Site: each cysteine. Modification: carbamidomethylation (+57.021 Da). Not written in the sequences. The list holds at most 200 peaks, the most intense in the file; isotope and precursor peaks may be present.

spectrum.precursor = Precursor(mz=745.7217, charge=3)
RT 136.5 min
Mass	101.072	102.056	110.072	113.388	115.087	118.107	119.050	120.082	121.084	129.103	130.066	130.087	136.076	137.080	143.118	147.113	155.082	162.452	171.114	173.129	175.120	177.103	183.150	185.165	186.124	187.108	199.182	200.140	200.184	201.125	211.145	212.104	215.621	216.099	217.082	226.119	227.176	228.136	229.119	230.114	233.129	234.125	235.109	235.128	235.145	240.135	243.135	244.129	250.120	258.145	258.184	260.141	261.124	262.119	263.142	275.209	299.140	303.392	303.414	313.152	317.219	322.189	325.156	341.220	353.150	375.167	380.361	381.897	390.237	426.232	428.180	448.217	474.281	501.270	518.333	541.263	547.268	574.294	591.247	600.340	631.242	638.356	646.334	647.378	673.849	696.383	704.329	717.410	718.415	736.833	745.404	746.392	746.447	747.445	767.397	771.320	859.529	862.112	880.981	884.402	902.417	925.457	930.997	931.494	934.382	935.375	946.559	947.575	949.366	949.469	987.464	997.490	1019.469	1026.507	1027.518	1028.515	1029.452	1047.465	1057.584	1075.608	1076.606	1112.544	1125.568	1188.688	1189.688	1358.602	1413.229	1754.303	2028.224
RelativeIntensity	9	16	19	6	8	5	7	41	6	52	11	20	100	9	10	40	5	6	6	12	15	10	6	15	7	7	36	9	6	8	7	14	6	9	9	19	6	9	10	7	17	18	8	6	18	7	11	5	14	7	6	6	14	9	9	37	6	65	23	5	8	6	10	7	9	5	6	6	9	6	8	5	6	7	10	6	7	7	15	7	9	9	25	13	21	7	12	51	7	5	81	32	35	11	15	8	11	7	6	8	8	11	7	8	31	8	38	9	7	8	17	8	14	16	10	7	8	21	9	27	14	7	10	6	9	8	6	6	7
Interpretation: YPNTDIDDLLESIVEKDKK - 99%
Molecular formula: C98H159N23O36
Precursor mass error: +5.1 ppm
Cleavages seen: 14 of 18
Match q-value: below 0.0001
Residues whose order the peaks leave open: Y1-P2, T4-D5, I13-V14
Fragment matches:
immonium E	102.056
y1-H2O+	129.103
y1-NH3+	130.087
immonium Y	136.076
immonium Y isotope	137.080
y1+	147.113
y3-NH3++	187.108
a2+	233.129
y2-NH3+	258.184
b2+	261.124
y2+	275.209
int. PNT	313.152
b3+	375.167
y3+	390.237
int. PNTD	428.180
int. EKDK	501.270
y4+	518.333
int. PNTDI	541.263
b5+	591.247
y5+	647.378
b6+	704.329
y7+	859.529
y16++	930.997
y16++ isotope	931.494
b8+	934.382
y8+	946.559
a9+	1019.469
b9-H2O+	1029.452
b9+	1047.465
y9-H2O+	1057.584
y9+	1075.608
y9+ isotope	1076.606
y10+	1188.688
y10+ isotope	1189.688

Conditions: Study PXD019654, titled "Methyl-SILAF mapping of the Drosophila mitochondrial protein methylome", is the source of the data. Organism(s): Drosophila melanogaster. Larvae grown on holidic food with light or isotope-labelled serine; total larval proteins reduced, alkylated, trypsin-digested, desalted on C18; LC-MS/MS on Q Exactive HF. Digested with trypsin. Ions fragmented via HCD.